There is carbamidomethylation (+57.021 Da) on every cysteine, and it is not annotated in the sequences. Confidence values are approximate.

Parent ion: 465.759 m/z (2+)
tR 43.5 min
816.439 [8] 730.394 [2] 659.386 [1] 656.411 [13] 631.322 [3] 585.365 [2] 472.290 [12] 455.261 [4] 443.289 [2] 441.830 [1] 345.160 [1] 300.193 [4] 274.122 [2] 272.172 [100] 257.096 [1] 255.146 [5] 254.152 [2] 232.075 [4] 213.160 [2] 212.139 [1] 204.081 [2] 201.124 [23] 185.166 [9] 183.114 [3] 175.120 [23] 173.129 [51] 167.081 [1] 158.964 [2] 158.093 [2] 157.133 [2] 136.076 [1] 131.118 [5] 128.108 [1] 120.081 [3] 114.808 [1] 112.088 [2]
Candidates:
  SLVIMDPR, high, 95%
PTMs: none
Theoretical neutral mass: 929.5004 Da
Share of listed intensity explained: 76%
Cleavages seen: 4 of 7
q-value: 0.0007
Source protein: ABC transporter periplasmic binding protein, thiB subfamily (HMPREF9195_01799, A0AA87TEC6)
Order taken from the database: S1-L2, I4-D6
Peak identities:
816.439 [8][?] 730.394 [2][y6] 659.386 [1][?] 656.411 [13][?] 631.322 [3][y5] 585.365 [2][?] 472.290 [12][?] 455.261 [4][?] 443.289 [2][?] 441.830 [1][?] 345.160 [1][?] 300.193 [4][b3] 274.122 [2][?] 272.172 [100][y2] 257.096 [1][?] 255.146 [5][y2-NH3] 254.152 [2][?] 232.075 [4][?] 213.160 [2][LV internal] 212.139 [1][?] 204.081 [2][?] 201.124 [23][b2] 185.166 [9][LV-CO internal] 183.114 [3][b2-H2O] 175.120 [23][y1] 173.129 [51][a2] 167.081 [1][?] 158.964 [2][?] 158.093 [2][y1-NH3] 157.133 [2][?] 136.076 [1][?] 131.118 [5][?] 128.108 [1][?] 120.081 [3][?] 114.808 [1][?] 112.088 [2][imm R-NH3]

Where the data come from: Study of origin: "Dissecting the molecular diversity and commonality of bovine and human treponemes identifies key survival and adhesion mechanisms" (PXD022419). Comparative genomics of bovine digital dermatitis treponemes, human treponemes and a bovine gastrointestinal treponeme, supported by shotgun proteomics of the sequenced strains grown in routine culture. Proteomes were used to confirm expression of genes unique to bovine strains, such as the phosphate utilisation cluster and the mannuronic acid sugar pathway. Sample details: material: cell pellet. Proteins were digested with trypsin. The peptides were measured on Q Exactive.